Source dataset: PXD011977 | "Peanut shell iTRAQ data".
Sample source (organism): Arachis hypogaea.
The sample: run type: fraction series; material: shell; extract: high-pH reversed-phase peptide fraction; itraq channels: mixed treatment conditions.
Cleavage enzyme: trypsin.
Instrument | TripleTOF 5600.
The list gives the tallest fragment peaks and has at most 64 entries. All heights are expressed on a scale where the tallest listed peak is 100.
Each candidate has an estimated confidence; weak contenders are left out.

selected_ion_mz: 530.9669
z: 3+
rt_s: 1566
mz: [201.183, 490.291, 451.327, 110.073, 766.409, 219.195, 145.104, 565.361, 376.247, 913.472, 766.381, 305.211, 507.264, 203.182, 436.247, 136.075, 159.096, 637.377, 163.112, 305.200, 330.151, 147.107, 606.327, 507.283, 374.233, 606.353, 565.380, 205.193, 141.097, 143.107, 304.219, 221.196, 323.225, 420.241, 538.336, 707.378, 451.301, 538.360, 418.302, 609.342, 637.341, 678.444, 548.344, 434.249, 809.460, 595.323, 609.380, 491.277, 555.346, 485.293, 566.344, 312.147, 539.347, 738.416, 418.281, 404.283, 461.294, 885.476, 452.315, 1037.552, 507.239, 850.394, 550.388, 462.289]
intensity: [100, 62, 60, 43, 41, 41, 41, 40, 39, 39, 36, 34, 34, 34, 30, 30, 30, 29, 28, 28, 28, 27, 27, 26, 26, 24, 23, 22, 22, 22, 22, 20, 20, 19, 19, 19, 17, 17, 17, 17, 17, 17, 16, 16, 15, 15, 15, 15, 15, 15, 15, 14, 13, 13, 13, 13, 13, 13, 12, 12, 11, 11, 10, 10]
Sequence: [+304.2054]-ANFEFINK[+304.2054] (99%)
Chemical formula: C60[13C]14H115N17[15N]2O19
Calculated monoisotopic mass: 1589.9027 Da
Mass error: -15.0 ppm
Backbone bonds with an ion: 5 of 7
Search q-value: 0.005
Peaks accounted for: 305.211 whole tag | 376.247 b1+ | 462.289 a2+ | 490.291 b2+ | 548.344 y2-NH3+ | 565.361 y2+ | 678.444 y3+ | 766.409 b4+ | 885.476 a5+ | 913.472 b5+